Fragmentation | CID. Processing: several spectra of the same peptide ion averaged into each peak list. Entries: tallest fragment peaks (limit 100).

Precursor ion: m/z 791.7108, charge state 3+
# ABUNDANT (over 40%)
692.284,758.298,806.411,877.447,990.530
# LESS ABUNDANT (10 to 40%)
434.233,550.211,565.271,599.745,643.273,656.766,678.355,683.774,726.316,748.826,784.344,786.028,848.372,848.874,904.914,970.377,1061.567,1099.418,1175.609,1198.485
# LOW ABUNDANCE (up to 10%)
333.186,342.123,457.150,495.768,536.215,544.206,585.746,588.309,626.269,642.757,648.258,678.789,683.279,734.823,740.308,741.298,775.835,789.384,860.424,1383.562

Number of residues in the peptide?
20 residues.

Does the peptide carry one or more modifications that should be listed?
No, nothing to report.

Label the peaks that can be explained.
877.447 [y7], 692.284 [b12^2+], 758.298 [b6], 806.411 [y6], 990.530 [y8], 1099.418 [b9], 656.766 [b11^2+], 565.271 [y4], 550.211 [b9^2+], 434.233 [y3], 678.355 [y5], 1175.609 [y10], 643.273 [b5], 599.745 [b10^2+], 1061.567 [y9], 970.377 [b8], 748.826 [b13^2+], 784.344 [b14^2+], 1198.485 [b10], 904.914 [b16^2+], 848.874 [b15^2+ isotope], 848.372 [b15^2+], 683.774 [b12-NH3^2+], 786.028 [p-NH3^3+], 333.186 [y2], 342.123 [int. PDE], 588.309 [y10^2+], 457.150 [int. DPDE], 544.206 [b4], 860.424 [y7-NH3], 683.279 [b12-H2O^2+], 648.258 [b11-NH3^2+], 789.384 [y6-NH3], 775.835 [b14-NH3^2+], 495.768 [y8^2+], 626.269 [int. PDEVNA], 1383.562 [b12]

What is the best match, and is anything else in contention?
YHNEVDPDEVNALAQLMTWK
Probability correct: 99%
Not ruled out: none found

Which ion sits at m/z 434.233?
The m/z 434.233 peak is y3, meaning the last 3 residues (TWK), charge 1+.